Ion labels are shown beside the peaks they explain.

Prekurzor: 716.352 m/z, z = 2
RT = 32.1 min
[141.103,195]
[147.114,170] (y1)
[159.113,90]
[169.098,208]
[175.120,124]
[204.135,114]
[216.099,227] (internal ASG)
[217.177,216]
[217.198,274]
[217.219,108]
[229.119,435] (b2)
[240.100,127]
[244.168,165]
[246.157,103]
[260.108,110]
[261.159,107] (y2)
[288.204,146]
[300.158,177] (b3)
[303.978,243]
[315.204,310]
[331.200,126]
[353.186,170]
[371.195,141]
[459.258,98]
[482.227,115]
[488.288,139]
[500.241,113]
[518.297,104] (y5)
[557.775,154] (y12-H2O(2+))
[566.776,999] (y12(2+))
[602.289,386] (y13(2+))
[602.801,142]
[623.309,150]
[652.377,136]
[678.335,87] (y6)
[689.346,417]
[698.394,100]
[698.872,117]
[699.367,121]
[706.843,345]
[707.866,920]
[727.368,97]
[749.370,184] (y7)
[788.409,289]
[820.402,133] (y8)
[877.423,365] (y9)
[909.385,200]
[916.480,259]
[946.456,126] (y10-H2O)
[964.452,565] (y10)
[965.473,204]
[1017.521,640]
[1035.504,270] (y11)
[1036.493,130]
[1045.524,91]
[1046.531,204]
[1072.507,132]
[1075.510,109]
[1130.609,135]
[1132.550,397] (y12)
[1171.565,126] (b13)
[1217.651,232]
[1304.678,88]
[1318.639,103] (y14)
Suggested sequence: IDAPASGAAC[Carbamidomethyl]SGLNK
Confidence: 99%
Modified residues: carbamidomethylation on C10 | Molecular formula: C58H98N18O22S | Intensity explained: 37% | Cleavages seen: 12 of 14 | From protein: G-patch domain containing 8 (GPATCH8, A0AAA9SQZ6) | Position in protein: 629-643 | Protein's organism: Bos taurus | Observed mass: 1430.689 Da

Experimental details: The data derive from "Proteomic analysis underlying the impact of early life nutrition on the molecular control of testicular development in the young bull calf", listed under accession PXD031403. The material is from Bos taurus. Digestion: trypsin. How were the spectra acquired? On Q Exactive, using HCD.